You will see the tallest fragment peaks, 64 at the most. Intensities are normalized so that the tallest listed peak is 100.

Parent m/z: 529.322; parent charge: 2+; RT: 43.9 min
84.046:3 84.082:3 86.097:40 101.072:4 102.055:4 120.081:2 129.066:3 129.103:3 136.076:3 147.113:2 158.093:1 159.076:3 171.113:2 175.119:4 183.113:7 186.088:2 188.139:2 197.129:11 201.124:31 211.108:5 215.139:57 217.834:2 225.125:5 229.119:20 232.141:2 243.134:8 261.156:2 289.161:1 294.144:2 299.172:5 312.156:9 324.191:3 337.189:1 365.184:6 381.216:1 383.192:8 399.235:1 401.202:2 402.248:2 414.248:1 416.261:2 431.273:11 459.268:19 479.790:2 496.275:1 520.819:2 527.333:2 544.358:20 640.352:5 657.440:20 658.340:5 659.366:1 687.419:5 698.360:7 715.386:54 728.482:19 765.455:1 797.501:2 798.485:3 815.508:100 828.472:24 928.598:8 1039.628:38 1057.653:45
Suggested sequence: EISALIRQK [confident, 99%]
Molecular formula: C46H84N14O14 | Intensity explained: 56% | Cleavages seen: 7 of 8 | Species: Homo sapiens | Residues whose order the peaks leave open: R7-Q8
Assignments: 147.113 is y1 | 431.273 is y3 | 544.358 is y4 | 657.440 is y5 | 728.482 is y6 | 815.508 is y7 | 928.598 is y8 | 243.134 is b2 | 401.202 is b4 | 129.103 is y1-18 | 414.248 is y3-17 | 527.333 is y4-17 | 797.501 is y7-18 | 798.485 is y7-17 | 225.125 is b2-18 | 312.156 is b3-18 | 383.192 is b4-18 | 496.275 is b5-18 | 765.455 is b7-18 | 102.055 is a1 | 215.139 is a2 | 159.076 is int. SA | 183.113 is int. IS-18 | 201.124 is int. IS | 84.046 is immonium E-18 | 84.082 is immonium K-17 | 86.097 is immonium L/I | 101.072 is immonium Q

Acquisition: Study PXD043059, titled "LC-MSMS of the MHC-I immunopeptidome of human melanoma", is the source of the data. The analysed material came from Homo sapiens. The sample: extract: MHC class I immunoprecipitated peptides. Prep note: protease digestion skipped. Instrument: orbitrap.